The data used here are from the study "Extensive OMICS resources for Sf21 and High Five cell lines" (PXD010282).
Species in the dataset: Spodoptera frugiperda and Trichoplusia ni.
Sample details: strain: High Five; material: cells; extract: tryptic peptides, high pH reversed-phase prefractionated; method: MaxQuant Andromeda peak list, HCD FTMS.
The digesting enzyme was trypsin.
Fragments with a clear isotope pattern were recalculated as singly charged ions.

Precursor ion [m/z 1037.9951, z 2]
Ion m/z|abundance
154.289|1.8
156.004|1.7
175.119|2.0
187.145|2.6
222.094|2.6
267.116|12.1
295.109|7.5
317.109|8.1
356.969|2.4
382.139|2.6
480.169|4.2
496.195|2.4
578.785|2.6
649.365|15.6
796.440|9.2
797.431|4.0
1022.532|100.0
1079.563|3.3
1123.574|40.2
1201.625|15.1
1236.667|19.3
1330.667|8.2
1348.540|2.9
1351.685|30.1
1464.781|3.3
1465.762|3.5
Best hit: MYSNDLDLTPEFPTIYR
Match probability: 99%
Mods: none
Calculated monoisotopic mass: 2073.9717 Da
Share of listed intensity explained: 84%
Protein's organism: Trichoplusia ni
Interpreted peaks: 175.119 is y1; 649.365 is y5; 796.440 is y6; 1022.532 is y8; 1123.574 is y9; 1236.667 is y10; 1351.685 is y11; 1464.781 is y12; 295.109 is b2; 382.139 is b3; 496.195 is b4; 267.116 is a2; 317.109 is internal SND; 480.169 is internal YSND